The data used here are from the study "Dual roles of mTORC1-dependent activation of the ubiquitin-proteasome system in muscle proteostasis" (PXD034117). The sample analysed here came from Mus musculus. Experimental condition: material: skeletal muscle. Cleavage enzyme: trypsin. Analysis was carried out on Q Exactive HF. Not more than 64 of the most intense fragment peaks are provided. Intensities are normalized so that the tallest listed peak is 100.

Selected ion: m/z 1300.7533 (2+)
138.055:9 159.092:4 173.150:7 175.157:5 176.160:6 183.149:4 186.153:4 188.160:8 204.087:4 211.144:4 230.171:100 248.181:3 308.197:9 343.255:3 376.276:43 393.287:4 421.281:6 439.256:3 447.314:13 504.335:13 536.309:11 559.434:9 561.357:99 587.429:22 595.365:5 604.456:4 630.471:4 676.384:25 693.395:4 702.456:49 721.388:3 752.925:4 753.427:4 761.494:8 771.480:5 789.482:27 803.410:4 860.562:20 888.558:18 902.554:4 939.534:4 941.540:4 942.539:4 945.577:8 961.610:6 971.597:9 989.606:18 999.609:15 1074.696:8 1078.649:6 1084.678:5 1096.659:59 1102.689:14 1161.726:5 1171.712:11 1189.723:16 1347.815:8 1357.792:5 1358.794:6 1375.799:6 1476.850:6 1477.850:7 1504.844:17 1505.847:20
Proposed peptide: [TMT6plex]-K[TMT6plex]DSVTLSWEPPLIDGGAK[TMT6plex] (prob. 99%)
PTMs: a TMT 6/10/11-plex tag on the N-terminus, a TMT 6/10/11-plex tag on K1 and a TMT 6/10/11-plex tag on K18; Mass error: +3.5 ppm; Bonds covered: 16 of 17; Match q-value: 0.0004; Source protein: Titin (Ttn, A2ASS6); Precursor neutral mass: 2599.492 Da; Order not fixed by the main ion series: none
Annotated peaks: {"159.092": "immonium W", "183.149": "int(PL-CO)", "211.144": "int(PL)", "230.171": "cleaved tag", "308.197": "int(PPL)", "376.276": "y1", "421.281": "int(PPLI)", "439.256": "int(PLID)", "447.314": "y2", "504.335": "y3", "536.309": "int(PPLID)", "559.434": "a1", "561.357": "y4", "587.429": "b1", "676.384": "y5", "702.456": "b2", "752.925": "b9++", "753.427": "b9++ M+1", "761.494": "a3", "771.480": "b3-H2O", "789.482": "b3", "860.562": "a4", "888.558": "b4", "902.554": "y7", "961.610": "a5", "971.597": "b5-H2O", "989.606": "b5", "999.609": "y8", "1074.696": "a6", "1078.649": "y9-H2O", "1084.678": "b6-H2O", "1096.659": "y9", "1102.689": "b6", "1161.726": "a7", "1171.712": "b7-H2O", "1189.723": "b7", "1347.815": "a8", "1357.792": "b8-H2O", "1358.794": "b8-H2O M+1", "1375.799": "b8", "1476.850": "a9", "1477.850": "a9 M+1", "1504.844": "b9", "1505.847": "b9 M+1"}